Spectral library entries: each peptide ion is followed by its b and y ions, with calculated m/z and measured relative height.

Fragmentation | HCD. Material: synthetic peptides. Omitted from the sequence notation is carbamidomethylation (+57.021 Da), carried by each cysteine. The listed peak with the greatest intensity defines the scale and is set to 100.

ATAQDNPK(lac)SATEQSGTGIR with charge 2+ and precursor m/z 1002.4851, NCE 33
173.092(7) b2
175.119(13) y1
244.129(4) b3
345.224(5) y3
372.188(2) b4
487.215(7) b5
503.294(8) y5
590.326(17) y6
601.258(3) b6
702.360(27) y13++
718.384(17) y7
847.427(12) y8
948.474(39) y9
985.458(18) b9
1019.512(38) y10
1106.544(71) y11
1306.660(14) y12
1403.713(100) y13
1517.755(18) y14
1632.782(14) y15

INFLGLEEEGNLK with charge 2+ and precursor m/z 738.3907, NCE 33
147.113(100) y1
228.134(54) b2
260.197(13) y2
374.240(14) y3
375.203(29) b3
488.287(12) b4
545.308(11) b5
658.392(17) b6

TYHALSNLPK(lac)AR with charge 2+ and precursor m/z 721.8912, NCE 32
175.119(24) y1
246.156(1) y2
265.118(100) b2
402.177(55) b3
473.214(20) b4
521.306(2) y9++
543.325(28) y4
586.298(14) b5
589.836(47) y10++
599.317(1) b10++
656.409(3) y5
673.330(2) b6
770.452(18) y6
787.373(6) b7
857.484(41) y7
900.457(4) b8
970.568(65) y8
1041.605(55) y9
1178.664(5) y10
1268.663(1) b11

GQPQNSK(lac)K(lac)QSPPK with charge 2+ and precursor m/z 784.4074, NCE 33
147.113(3) y1
186.087(15) b2
244.166(18) y2
341.218(51) y3
428.250(16) y4
556.309(7) y5
643.341(5) y10++
691.867(100) y11++
756.425(15) y6
956.541(9) y7
1012.506(2) b8
1043.573(19) y8
1157.616(39) y9
1285.675(7) y10
1382.727(34) y11

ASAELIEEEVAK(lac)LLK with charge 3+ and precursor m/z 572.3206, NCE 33
147.113(39) y1
159.076(23) b2
260.197(33) y2
322.721(10) y5++
359.156(18) b4
373.281(30) y3
472.240(40) b5
573.397(40) y4
585.324(15) b6
644.434(100) y5
714.367(10) b7
743.503(51) y6
872.545(35) y7
972.452(9) b9
1001.588(30) y8
1130.630(20) y9

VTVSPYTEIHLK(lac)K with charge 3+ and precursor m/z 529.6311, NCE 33
147.113(15) y1
201.123(66) b2
299.190(2) y4++
300.192(2) b3
347.229(29) y2
355.732(2) y5++
387.224(3) b4
420.253(1) y6++
460.313(20) y3
470.777(7) y7++
552.308(16) y8++
597.372(38) y4
600.835(100) y9++
644.351(48) y10++
647.340(1) b6
693.885(3) y11++
710.456(22) y5
744.409(2) y12++
839.499(23) y6
940.546(75) y7
1103.609(41) y8
1200.662(29) y9
1287.694(12) y10

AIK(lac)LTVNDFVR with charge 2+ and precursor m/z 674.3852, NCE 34
175.119(25) y1
185.128(11) b2
274.187(4) y2
300.192(2) b5++
385.245(43) b3
421.256(20) y3
498.329(2) b4
536.283(5) y4
599.376(2) b5
650.326(22) y5
749.394(24) y6
850.442(100) y7
963.526(97) y8
1163.642(38) y9

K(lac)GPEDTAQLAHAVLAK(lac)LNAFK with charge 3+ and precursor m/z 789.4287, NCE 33
147.113(31) y1
183.113(6) y3++
240.134(4) y4++
258.145(86) b2
294.181(57) y2
355.198(24) b3
365.218(33) y3
450.209(3) b8++
479.261(52) y4
484.240(19) b4
592.345(44) y5
599.267(16) b5
610.799(30) b11++
642.377(34) y11++
646.318(25) b12++
677.896(7) y12++
695.852(19) b13++
700.315(6) b6
734.438(6) y13++
752.394(8) b14++
771.352(4) b7
787.912(12) b15++
792.461(40) y6
798.467(10) y14++
833.986(34) y15++
863.499(66) y7
884.509(32) y16++
887.970(5) b16++
899.411(17) b8
942.023(76) y17++
976.583(91) y8
1001.534(6) b18++
1006.544(41) y18++
1012.495(5) b9
1037.052(7) b19++
1055.071(100) y19++
1075.651(87) y9
1083.581(100) y20++
1146.688(97) y10
1283.747(86) y11
1354.784(53) y12
1467.868(22) y13
1503.780(5) b14
1574.817(18) b15
1595.927(6) y14
1666.964(6) y15

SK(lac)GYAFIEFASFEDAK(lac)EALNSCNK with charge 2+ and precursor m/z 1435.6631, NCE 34
261.156(18) y2
288.155(60) b2
345.177(100) b3
579.277(20) b5
726.346(10) b6
968.454(5) b16++
968.472(5) b8

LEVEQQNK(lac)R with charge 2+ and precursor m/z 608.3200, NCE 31
175.119(97) y1
243.134(100) b2
342.202(37) b3
471.245(8) b4
487.257(7) y7++
489.278(23) y3
521.264(2) b8++
551.778(9) y8++
617.337(26) y4
745.395(51) y5
874.438(66) y6
973.506(85) y7
1041.521(1) b8
1102.549(19) y8

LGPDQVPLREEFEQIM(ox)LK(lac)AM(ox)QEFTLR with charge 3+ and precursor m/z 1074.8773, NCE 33
171.113(26) b2
175.119(89) y1
268.166(100) b3
288.203(15) y2
707.372(63) b7
792.910(15) y12++
876.452(59) b15++
1011.493(91) y8
1059.516(81) y16++
1202.088(37) y18++
1211.609(28) y9
1215.606(93) b20++
1584.812(53) y12
1898.932(16) b16

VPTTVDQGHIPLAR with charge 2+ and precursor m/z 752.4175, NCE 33
175.119(21) y1
197.128(16) b2
246.156(3) y2
298.176(9) b3
359.240(3) y3
399.224(9) b4
456.293(100) y4
498.292(3) b5
503.775(6) y9++
553.309(12) y10++
569.377(17) y5
603.833(13) y11++
613.319(10) b6
654.357(12) y12++
702.883(45) y13++
706.436(14) y6
763.457(35) y7
891.516(38) y8
935.458(13) b9
1006.543(63) y9
1048.542(8) b10
1105.611(24) y10
1206.659(18) y11
1307.707(36) y12
1404.759(6) y13

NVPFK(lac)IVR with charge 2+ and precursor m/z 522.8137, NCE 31
175.119(27) y1
214.119(25) b2
274.187(2) y2
311.171(2) b3
367.732(1) y5++
387.271(7) y3
416.258(69) y6++
465.792(1) y7++
587.388(13) y4
734.456(12) y5
831.509(100) y6
930.577(3) y7